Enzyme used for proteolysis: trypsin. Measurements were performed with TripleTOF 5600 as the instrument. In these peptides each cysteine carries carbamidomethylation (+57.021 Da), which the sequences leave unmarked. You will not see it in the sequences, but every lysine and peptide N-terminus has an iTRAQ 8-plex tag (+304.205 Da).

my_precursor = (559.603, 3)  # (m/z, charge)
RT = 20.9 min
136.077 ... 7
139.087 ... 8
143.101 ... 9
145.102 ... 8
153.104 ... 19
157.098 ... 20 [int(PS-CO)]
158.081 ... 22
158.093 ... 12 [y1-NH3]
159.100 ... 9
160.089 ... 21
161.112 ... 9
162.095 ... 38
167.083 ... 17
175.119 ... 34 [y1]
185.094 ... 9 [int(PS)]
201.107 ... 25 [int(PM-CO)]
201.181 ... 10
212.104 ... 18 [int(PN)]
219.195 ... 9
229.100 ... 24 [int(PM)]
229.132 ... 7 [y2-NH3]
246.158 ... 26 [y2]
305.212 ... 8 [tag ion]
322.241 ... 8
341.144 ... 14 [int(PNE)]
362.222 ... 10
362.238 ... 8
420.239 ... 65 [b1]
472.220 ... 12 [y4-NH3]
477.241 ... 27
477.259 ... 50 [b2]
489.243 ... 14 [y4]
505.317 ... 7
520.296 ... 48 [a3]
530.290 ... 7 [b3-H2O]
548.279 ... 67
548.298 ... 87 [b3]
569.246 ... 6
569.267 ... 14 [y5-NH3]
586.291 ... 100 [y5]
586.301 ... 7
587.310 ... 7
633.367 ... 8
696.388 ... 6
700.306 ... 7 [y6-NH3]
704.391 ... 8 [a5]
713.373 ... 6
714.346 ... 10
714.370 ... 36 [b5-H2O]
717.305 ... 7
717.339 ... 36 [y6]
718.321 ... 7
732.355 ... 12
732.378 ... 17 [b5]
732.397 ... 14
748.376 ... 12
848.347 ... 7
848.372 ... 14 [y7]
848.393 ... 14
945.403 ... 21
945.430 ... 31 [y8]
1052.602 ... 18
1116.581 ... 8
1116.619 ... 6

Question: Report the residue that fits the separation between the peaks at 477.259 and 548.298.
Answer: A residue mass of 71.037, that of alanine (A), matches the observed gap of 71.039.

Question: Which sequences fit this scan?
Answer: {"DGAPSPMMPNEAR": "99%"}

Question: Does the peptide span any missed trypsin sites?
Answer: None were missed.